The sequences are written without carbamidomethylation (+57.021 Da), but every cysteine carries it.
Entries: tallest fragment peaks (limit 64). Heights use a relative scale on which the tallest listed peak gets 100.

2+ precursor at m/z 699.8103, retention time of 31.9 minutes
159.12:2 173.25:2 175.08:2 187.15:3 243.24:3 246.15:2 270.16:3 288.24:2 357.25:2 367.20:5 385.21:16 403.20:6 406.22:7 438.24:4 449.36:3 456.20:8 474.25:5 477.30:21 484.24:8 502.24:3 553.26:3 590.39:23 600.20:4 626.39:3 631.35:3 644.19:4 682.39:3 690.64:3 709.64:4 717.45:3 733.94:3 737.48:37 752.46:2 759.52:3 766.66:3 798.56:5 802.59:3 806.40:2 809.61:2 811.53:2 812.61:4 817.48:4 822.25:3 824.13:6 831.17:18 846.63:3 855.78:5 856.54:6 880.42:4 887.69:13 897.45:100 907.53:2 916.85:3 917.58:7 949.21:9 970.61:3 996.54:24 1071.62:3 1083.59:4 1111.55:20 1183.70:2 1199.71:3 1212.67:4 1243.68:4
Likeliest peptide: EGTDVCFLACAR
Chance of being right: 99%
PTMs: only the fixed ones; Molecular formula: C57H91N17O20S2; Cleavages seen: 10 of 11; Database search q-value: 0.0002; Order taken from the database: E1-G2
Labelled peaks: 159.12 [a2], 175.08 [y1], 187.15 [b2], 246.15 [y2], 270.16 [b3-H2O], 288.24 [b3], 385.21 [b4-H2O], 403.20 [b4], 406.22 [y3], 449.36 [y7++], 474.25 [a5], 477.30 [y4], 484.24 [b5-H2O], 502.24 [b5], 590.39 [y5], 644.19 [b6-H2O], 737.48 [y6], 880.42 [y7-NH3], 897.45 [y7], 996.54 [y8], 1111.55 [y9], 1212.67 [y10]

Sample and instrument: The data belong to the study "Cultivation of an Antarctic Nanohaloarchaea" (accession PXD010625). Conditions of this sample: run type: fraction series; organism: Candidatus Nanohaloarchaeum antarcticus with Halorubrum lacusprofundi (enrichment co-culture); material: cells (whole cell protein extract); extract: SDS-PAGE gel slice, in-gel trypsin digest; fraction: gel slice 95-175 kDa. Protein digestion was performed with trypsin. Instrument for these spectra: Orbitrap Fusion Lumos. The fragment scans are low resolution (about ±0.5 m/z).